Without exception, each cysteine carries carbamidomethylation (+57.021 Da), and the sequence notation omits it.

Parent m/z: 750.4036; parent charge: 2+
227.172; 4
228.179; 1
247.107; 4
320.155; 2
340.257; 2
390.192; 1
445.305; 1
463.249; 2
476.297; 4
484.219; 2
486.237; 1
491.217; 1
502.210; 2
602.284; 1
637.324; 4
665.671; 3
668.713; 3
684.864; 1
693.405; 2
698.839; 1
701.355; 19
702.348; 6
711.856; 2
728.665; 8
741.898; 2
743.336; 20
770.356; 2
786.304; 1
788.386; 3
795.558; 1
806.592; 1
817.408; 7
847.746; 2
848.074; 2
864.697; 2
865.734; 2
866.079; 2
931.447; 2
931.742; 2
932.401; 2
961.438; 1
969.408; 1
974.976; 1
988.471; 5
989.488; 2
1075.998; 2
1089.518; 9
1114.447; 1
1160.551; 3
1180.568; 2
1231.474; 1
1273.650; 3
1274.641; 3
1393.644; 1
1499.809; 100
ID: IILATGNPEESSIR (90%)
PTMs: none
Elemental formula: C64H110N18O23
Precursor error: -4.3 ppm
Neutral mass: 1498.793 Da
Order taken from the database: P8-R14
Peak assignments: 227.172 = b2, 340.257 = b3, 637.324 = y12²⁺, 684.864 = y13-H2O²⁺, 702.348 = y6-H2O, 741.898 = precursor-NH3²⁺, 817.408 = y7, 931.447 = y8, 988.471 = y9, 1089.518 = y10, 1160.551 = y11, 1273.650 = y12, 1499.809 = precursor

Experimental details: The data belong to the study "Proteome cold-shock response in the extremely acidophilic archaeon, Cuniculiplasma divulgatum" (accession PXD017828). The sample derives from Cuniculiplasma divulgatum. Experimental condition: strain: S5 (JCM 30642T); material: cells; medium: modified DSMZ medium 88. Digestion: trypsin.